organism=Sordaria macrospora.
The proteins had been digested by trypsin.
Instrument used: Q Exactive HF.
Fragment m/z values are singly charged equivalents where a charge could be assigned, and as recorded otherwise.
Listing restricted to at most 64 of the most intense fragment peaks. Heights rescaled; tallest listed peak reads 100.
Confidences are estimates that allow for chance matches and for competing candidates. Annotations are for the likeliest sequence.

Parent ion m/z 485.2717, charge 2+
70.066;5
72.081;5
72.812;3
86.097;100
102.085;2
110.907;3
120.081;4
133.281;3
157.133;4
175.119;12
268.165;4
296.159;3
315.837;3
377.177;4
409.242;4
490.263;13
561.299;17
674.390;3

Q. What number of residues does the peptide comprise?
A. A total of 9 residues.

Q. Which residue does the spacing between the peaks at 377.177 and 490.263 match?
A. The gap is 113.086, which matches leucine or isoleucine (L/I), residue mass 113.084.

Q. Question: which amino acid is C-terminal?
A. Arginine [R].

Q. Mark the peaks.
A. 86.097 (immonium L/I) | 175.119 (y1) | 268.165 (a3) | 296.159 (b3) | 377.177 (y3) | 409.242 (b4) | 490.263 (y4) | 561.299 (y5) | 674.390 (y6)

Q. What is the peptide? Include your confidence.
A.
* [Gln->pyro-Glu]-QAILALSDR (secure, 99%)